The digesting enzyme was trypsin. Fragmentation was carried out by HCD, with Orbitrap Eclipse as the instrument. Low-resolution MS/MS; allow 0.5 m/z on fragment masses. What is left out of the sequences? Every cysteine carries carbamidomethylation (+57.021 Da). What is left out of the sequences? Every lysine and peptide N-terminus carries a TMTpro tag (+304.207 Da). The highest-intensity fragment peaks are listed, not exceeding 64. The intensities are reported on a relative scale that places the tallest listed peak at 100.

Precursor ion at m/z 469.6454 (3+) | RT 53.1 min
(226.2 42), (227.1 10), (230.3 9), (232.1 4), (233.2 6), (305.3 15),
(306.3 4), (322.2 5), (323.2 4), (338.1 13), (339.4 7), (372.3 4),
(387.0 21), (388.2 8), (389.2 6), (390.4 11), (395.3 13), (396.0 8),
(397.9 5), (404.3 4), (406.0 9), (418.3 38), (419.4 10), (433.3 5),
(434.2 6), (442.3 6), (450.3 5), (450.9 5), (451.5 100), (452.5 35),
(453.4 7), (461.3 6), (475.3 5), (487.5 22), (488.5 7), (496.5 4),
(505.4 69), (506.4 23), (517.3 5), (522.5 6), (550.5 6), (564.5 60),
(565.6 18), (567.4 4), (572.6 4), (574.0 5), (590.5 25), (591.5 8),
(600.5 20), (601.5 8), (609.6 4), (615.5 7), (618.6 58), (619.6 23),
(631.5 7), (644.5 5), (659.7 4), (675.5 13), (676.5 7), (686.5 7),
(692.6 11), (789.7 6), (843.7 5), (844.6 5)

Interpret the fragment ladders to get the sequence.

The precursor at m/z 469.6454, charge 3+, has a neutral mass of 1405.914 Da.

y ladder (C-terminus first), start = water + proton (19.018):
y1 451.5: +432.5 = K(+304.21)
y2 564.5: +113.0 = L/I
y3 692.6: +128.1 = Q
y4 789.7: +97.1 = P
From the end of the y ladder to the whole peptide (MH+): 617.2 = a gap (residues unknown)

b ladder (N-terminus first), start = proton (1.007):
b1 418.3: +417.3 = L/I with the terminal +304.21
b2 505.4: +87.1 = S
b3 618.6: +113.2 = L/I
b5 843.7: +225.1 = maybe P + Q; order not shown
Difference between MH+ less water and the last b ion: 545.2 = maybe K(+304.21) + L/I; order not shown

The matched peptide reads ISIPQIK and has a calculated mass of 1405.915 Da. The steps do not tell L from I, so the letters chosen there are not shown by the ladders.

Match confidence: confident, 98%
Marked peaks: a1 390.4, y4 2+ 395.3, b1 418.3, b1 isotope 419.4, y1 451.5, y1 isotope 452.5, b2-H2O 487.5, b2-H2O isotope 488.5, b2 505.4, b2 isotope 506.4, y2 564.5, y2 isotope 565.6, a3 590.5, b3-H2O 600.5, b3-H2O isotope 601.5, b3 618.6, b3 isotope 619.6, y3-NH3 675.5, y3-NH3 isotope 676.5, y3 692.6, y4 789.7, b5 843.7